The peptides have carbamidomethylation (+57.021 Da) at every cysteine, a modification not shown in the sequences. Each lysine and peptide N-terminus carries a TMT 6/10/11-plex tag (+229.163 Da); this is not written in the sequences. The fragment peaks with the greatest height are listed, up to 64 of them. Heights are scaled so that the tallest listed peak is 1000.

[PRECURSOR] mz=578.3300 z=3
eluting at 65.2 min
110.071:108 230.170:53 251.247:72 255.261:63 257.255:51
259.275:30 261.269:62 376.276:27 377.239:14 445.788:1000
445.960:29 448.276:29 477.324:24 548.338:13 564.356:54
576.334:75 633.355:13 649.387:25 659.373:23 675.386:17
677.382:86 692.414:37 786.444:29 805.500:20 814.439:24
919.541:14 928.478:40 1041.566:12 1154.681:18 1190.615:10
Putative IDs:
- FAQTHNLQSTK | 99%
Theoretical neutral mass: 1731.9674 Da
Precursor error: +0.5 ppm
Matched intensity: 35%
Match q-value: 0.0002
Source protein: CCDC81 HU domain-containing protein (MGAL_10B071219, A0A8B6FUQ9)
Protein's organism: Mytilus galloprovincialis
Assignments: Imm-H 110.071; tag ion 230.170; y1 376.276; b1 377.239; b2 448.276; y2 477.324; a3 548.338; y3 564.356; b3 576.334; a4 649.387; b4-H2O 659.373; y4-NH3 675.386; b4 677.382; y4 692.414; a5 786.444; y5 805.500; b5 814.439; y6 919.541; b6 928.478; b7 1041.566

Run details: This one is from Mytilus galloprovincialis. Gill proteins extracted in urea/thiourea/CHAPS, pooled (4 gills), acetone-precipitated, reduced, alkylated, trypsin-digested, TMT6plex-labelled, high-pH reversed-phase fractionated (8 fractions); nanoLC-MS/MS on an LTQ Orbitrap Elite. Recorded for this sample: run type: fraction series; material: gills; mixed conditions: control, solvent control (acetone) and TDCPP 10 µg/L at 7 and 28 days; extract: high pH reversed-phase peptide fraction; fraction: fraction 7. Digestion enzyme: trypsin. The experiment used LTQ Orbitrap Elite as its mass spectrometer.